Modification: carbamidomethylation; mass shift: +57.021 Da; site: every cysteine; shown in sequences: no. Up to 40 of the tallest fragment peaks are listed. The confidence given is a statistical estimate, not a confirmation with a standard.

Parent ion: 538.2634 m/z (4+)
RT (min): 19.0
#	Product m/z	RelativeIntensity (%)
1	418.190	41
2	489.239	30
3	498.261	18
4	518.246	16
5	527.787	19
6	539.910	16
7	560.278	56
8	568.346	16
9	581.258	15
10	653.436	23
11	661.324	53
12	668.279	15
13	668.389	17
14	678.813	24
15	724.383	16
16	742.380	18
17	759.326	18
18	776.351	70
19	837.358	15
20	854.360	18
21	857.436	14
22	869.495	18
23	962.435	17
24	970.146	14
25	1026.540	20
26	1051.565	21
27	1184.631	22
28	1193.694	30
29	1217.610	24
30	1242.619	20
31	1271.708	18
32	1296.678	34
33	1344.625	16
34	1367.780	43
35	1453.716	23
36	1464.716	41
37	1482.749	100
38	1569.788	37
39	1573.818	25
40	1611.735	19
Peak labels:
498.261	y4
527.787	y8^2
1296.678	y10 +IE
1482.749	y12 +DA
1569.788	y13 +S
418.190	b3 +RM[+15.9949]N
581.258	b4 +Y
668.279	b5 +S
854.360	b7 +DA
Likeliest peptide: RM[+15.9949]NYSDAIEWLKEHDVK
Probability: 0.90
Modified residues: oxidation on M2
Calculated mass: 2149.0262 Da
Error: -0.8 ppm
Share of listed intensity explained: 28%
Bonds covered: 6 of 16
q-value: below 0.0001
Protein's organism: Mus musculus
Neutral mass: 2149.024 Da
Residues the ladder does not order: R1-N3, D6-A7, I8-E9, W10-E13, H14-K17

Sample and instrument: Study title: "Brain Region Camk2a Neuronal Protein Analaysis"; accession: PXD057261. The sample was taken from Mus musculus. Conditions of this sample: extract: BONCAT-labelled protein enrichment (DBCO beads). The protease here was trypsin. MS/MS acquired on timsTOF Pro.